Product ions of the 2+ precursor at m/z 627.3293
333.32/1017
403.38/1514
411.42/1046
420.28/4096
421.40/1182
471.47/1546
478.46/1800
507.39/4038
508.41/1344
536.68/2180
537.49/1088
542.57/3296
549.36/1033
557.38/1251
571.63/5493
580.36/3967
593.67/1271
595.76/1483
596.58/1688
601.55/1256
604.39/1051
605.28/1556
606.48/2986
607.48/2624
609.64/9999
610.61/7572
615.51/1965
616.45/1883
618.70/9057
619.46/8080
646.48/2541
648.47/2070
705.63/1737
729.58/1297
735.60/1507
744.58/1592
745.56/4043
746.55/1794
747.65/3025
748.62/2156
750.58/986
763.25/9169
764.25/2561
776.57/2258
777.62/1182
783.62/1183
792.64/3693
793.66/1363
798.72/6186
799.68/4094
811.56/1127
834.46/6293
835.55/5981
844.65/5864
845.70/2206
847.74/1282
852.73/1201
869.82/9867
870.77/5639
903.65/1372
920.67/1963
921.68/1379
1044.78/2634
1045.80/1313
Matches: {"GSVYAAVVSSTGR": "firm, 99%"}
Elemental formula: C53H88N16O19 | Monoisotopic mass: 1252.6412 Da | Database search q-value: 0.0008 | Stretches of unproven order: G1-Y4, T11-R13
What each peak is: 333.32: y3; 403.38: y4-NH3; 420.28: y4; 421.40: y4 isotope; 478.46: b5; 507.39: y5; 508.41: y5 isotope; 549.36: b6; 606.48: y6; 618.70: p-H2O^2+; 648.47: b7; 705.63: y7; 729.58: b8-H2O; 747.65: b8; 776.57: y8; 777.62: y8 isotope; 834.46: b9; 847.74: y9; 903.65: b10-H2O

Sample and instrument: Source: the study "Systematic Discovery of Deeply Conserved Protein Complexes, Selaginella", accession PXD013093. The sample comes from Selaginella moellendorffii. Conditions of this sample: run type: fraction series; material: green tissue; extract: native protein extract, size exclusion chromatography; fraction: SEC fraction 30. Protease: trypsin. The spectra were recorded on Orbitrap Fusion Lumos. The fragment scans are low resolution (about ±0.5 m/z).